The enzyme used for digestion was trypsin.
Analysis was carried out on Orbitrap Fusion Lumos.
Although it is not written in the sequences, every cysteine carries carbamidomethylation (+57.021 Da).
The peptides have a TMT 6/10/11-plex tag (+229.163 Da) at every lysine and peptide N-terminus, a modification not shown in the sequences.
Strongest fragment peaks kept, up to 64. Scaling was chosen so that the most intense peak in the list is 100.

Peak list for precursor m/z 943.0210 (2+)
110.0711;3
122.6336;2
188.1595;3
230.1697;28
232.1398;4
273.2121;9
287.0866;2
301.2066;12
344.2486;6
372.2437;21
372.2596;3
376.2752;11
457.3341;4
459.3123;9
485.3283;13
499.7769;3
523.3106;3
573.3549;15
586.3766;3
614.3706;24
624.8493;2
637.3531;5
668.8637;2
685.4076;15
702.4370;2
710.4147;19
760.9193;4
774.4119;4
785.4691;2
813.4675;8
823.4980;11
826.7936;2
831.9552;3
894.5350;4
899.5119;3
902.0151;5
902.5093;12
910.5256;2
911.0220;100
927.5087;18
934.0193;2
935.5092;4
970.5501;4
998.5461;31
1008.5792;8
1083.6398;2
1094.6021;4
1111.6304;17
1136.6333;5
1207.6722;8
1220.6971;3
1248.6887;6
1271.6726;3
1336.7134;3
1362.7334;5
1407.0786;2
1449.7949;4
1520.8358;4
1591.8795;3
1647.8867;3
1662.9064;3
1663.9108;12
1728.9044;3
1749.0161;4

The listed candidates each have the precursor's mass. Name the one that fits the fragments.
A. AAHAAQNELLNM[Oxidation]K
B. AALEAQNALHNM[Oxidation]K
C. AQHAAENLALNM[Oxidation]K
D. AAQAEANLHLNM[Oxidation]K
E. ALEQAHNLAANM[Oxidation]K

Which one? B, AALEAQNALHNM[Oxidation]K. The b and y ions that match come to 8 for A, 17 for B, 7 for C, 9 for D and 7 for E.

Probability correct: 0.99
Labelled peaks: 110.0711 [imm(H)], 230.1697 [tag ion], 273.2121 [a1], 301.2066 [b1], 344.2486 [a2], 372.2437 [b2], 376.2752 [y1], 457.3341 [a3], 459.3123 [y2-CH4SO], 485.3283 [b3], 523.3106 [y2], 573.3549 [y3-CH4SO], 586.3766 [a4], 614.3706 [b4], 624.8493 [b10 2+], 637.3531 [y3], 685.4076 [b5], 710.4147 [y4-CH4SO], 774.4119 [y4], 785.4691 [a6], 813.4675 [b6], 823.4980 [y5-CH4SO], 894.5350 [y6-CH4SO], 899.5119 [a7], 911.0220 [prec-CH4SO 2+], 927.5087 [b7], 934.0193 [prec-H2O 2+], 970.5501 [a8], 998.5461 [b8], 1008.5792 [y7-CH4SO], 1083.6398 [a9], 1094.6021 [b9-NH3], 1111.6304 [b9], 1136.6333 [y8-CH4SO], 1207.6722 [y9-CH4SO], 1220.6971 [a10], 1248.6887 [b10], 1271.6726 [y9], 1336.7134 [y10-CH4SO], 1362.7334 [b11], 1449.7949 [y11-CH4SO], 1520.8358 [y12-CH4SO]